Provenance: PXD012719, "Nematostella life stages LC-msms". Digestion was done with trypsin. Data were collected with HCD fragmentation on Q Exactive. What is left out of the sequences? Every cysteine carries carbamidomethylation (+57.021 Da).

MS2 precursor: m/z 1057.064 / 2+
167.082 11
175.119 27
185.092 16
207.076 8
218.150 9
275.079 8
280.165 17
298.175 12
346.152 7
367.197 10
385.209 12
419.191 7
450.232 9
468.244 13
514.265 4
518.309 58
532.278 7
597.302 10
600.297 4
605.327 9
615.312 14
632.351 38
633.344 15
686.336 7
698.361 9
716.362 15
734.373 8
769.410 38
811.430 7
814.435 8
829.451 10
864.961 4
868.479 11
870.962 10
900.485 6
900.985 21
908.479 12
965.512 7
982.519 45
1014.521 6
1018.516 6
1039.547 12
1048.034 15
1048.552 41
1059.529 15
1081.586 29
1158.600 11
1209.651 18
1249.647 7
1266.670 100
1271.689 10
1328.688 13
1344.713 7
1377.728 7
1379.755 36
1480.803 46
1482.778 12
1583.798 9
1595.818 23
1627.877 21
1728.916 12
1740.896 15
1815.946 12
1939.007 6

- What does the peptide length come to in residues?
  A total of 19 residues.

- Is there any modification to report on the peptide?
  Negative.

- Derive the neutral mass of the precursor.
  2112.113 Da = 2 × (m/z − 1.00728).

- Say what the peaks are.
  175.119 y1
518.309 y4
632.351 y5
769.410 y6
868.479 y7
982.519 y8
1081.586 y9
1209.651 y10
605.327 y10^2
1266.670 y11
1379.755 y12
1480.803 y13
1627.877 y14
814.435 y14^2
1728.916 y15
864.961 y15^2
1815.946 y16
908.479 y16^2
185.092 b2
298.175 b3
385.209 b4
734.373 b7
1344.713 b13
1595.818 b15
1939.007 b18
1249.647 y11-NH3
167.082 b2-H2O
280.165 b3-H2O
367.197 b4-H2O
468.244 b5-H2O
615.312 b6-H2O
716.362 b7-H2O
829.451 b8-H2O
1014.521 b10-H2O
1048.552 p-NH3^2

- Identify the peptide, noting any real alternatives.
  PSISTFTLGQVNVHNPFVR (almost certain, 99%)

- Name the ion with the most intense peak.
  m/z 1266.670 represents y11, namely the last 11 residues (GQVNVHNPFVR), charge 1+.

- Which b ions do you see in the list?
  b2, b3, b4, b7, b13, b15 and b18.